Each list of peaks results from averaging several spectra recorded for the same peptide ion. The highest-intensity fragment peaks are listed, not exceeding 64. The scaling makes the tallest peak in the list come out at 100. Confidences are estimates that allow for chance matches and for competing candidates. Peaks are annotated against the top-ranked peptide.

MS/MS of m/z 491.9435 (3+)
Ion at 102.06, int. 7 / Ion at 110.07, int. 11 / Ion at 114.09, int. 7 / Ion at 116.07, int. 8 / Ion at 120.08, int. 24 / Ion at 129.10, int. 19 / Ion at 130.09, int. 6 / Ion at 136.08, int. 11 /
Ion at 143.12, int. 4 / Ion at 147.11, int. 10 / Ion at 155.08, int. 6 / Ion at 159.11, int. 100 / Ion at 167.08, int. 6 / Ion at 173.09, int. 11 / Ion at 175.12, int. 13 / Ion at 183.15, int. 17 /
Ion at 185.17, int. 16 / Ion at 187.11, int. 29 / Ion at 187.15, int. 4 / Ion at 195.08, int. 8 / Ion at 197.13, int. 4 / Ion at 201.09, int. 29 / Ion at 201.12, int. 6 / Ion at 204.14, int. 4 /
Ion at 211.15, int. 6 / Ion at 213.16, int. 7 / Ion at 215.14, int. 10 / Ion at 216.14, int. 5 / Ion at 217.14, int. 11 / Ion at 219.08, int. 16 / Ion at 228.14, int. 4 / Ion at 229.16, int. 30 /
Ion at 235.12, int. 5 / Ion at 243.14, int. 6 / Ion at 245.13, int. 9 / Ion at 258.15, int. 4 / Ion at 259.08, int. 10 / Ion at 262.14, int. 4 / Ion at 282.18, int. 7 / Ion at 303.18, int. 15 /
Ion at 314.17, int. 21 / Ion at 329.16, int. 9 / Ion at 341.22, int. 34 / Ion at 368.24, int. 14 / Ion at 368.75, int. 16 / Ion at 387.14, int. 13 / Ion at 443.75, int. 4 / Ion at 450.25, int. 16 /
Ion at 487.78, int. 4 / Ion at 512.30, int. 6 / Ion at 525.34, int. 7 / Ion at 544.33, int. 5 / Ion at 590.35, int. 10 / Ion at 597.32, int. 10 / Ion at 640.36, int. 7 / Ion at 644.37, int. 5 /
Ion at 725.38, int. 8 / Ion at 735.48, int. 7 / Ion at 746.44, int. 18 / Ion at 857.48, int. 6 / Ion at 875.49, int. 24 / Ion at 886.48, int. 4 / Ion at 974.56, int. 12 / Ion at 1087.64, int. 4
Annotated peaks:
147.11	y1 +K
262.14	y2 +D
590.35	y5 +SKL
746.44	y7 +GV
875.49	y8 +E
974.56	y9 +V
487.78	y9(2+)
1087.64	y10 +L
544.33	y10(2+)
644.37	y12(2+) +AE
187.11	b2 +SV
258.15	b3 +A
129.10	y1-H2O
130.09	y1-NH3
857.48	y8-H2O
159.11	a2
314.17	internal AEL
102.06	Imm-E
Shortlist:
1. SVAELVEGVSKLDK | 99%
PTMs: none; Formula: C64H112N16O23; Calculated monoisotopic mass: 1472.8086 Da; Share of listed intensity explained: 37%; Organism: Escherichia coli; Stretches of unproven order: S1-V2, G8-V9, S10-L12

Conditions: The biological material was derived from Escherichia coli. Acquired with HCD fragmentation.